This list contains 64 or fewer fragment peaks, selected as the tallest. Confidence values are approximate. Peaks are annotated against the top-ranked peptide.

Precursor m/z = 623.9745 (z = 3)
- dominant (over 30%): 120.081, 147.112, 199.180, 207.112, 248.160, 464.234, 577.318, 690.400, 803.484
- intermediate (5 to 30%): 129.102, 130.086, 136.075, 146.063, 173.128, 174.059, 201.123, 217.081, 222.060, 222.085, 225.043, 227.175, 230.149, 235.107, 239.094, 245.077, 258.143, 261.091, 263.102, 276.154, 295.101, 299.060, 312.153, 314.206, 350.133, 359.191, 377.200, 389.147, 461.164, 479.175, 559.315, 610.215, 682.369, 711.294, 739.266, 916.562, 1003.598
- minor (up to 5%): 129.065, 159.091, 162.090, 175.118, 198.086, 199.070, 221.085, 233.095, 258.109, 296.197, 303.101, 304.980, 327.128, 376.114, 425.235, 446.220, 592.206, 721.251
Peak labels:
120.081  Imm-F
129.102  y1-H2O
130.086  y1-NH3
147.112  y1
173.128  int. SL-CO
199.070  int. SE-H2O
199.180  int. LL-CO
201.123  int. SL
207.112  a2
217.081  int. SE
227.175  int. LL
230.149  y2-H2O
233.095  int. EM-CO
235.107  b2
245.077  int. DE
248.160  y2
258.109  int. EQ
261.091  int. EM
263.102  int. FD
296.197  int. SLL-H2O
314.206  int. SLL
350.133  b3
359.191  y3-H2O
376.114  int. DEM
377.200  y3
389.147  int. MEQ
446.220  y4-H2O
461.164  b4-H2O
464.234  y4
479.175  b4
577.318  y5
592.206  b5-H2O
610.215  b5
690.400  y6
721.251  b6-H2O
803.484  y7
916.562  y8
1003.598  y9
Sequence: SFDEMEQSLLILSETK
Posterior probability: 99%
Modifications: none
Chemical formula: C81H132N18O30S
Theoretical neutral mass: 1868.9077 Da
Error: -3.2 ppm
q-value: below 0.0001
Measured neutral mass: 1868.902 Da
Order not shown by the fragments: S1-F2, E6-Q7

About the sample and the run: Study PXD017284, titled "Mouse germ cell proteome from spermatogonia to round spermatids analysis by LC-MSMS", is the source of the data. Organism: Mus musculus. Sample conditions: material: male germ cells; time: round spermatids; fraction: fraction 1. enzyme=trypsin. MS/MS on Q Exactive HF, fragmentation by HCD.